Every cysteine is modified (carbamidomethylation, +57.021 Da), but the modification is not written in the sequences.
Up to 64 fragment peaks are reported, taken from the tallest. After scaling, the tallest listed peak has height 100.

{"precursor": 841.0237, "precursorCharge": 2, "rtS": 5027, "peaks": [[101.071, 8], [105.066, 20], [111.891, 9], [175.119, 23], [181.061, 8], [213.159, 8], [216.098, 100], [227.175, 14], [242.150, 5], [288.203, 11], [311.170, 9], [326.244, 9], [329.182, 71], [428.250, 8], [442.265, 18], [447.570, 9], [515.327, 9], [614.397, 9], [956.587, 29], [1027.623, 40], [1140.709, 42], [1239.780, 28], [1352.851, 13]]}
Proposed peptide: SQLLVLATQLVQVLR - secure
Modified residues: none; Formula: C76H137N21O21; Precursor error: +1.8 ppm; Cleavages seen: 10 of 14; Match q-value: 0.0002; Measured neutral mass: 1680.033 Da
What each peak is:
ion	m/z
y1	175.12
y2	288.20
y4	515.33
y5	614.40
y8	956.59
y9	1027.62
y10	1140.71
y11	1239.78
y12	1352.85
b2	216.10
b3	329.18
b4	442.27
b3-H2O	311.17
LV internal	213.16
LL internal	227.18
QL internal	242.15
LLV internal	326.24
imm(Q)	101.07

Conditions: The sample was sourced from Synechococcus elongatus PCC 7942 = FACHB-805. Experimental condition: strain: PCC 7942; material: isolated thylakoid membranes; genotype: wild type; medium: BG11; treatment: growth light (40 µmol photons m-2 s-1); time: 14 days. Digested with trypsin. The data come from Q Exactive.